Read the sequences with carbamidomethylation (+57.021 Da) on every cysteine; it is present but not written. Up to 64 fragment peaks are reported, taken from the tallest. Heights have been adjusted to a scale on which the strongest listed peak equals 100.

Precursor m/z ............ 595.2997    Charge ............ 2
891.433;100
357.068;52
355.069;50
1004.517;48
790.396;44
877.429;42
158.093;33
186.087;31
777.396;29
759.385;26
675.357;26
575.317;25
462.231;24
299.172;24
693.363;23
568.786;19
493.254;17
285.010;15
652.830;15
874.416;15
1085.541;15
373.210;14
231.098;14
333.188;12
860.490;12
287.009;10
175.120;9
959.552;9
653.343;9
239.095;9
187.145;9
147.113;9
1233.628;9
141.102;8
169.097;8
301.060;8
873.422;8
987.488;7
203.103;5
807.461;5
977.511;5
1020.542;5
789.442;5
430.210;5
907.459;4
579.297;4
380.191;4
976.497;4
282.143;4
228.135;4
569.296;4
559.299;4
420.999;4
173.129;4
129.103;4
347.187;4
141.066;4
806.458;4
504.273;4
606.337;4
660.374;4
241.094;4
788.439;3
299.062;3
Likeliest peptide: NALNW(ox)LESAR [90%]
Modifications: oxidation on W5
Elemental formula: C51H80N16O17
Monoisotopic mass: 1188.5887 Da
Precursor mass error: -3.3 ppm
Explained intensity: 41%
Backbone bonds with an ion: 7 of 9
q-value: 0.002
Peak annotations: a2 (158.093) | y1 (175.120) | b2 (186.087) | int LN (228.135) | b3-NH3 (282.143) | b3 (299.172) | y3 (333.188) | y6-H2O²⁺ (380.191) | int LNW(ox) (430.210) | y4 (462.231) | y5 (575.317) | y6-H2O (759.385) | y6 (777.396) | y7-H2O (873.422) | y7 (891.433) | y8-NH3 (987.488) | y8 (1004.517)

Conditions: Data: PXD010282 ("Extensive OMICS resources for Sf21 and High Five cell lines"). Species in the dataset: Spodoptera frugiperda and Trichoplusia ni. Recorded for this sample: strain: High Five; material: cells; extract: tryptic peptides, high pH reversed-phase prefractionated; method: MaxQuant Andromeda peak list, HCD FTMS. Digestion of the proteins employed trypsin. Peaks come from MaxQuant's processed lists, in which most multiply charged fragments are given as 1+.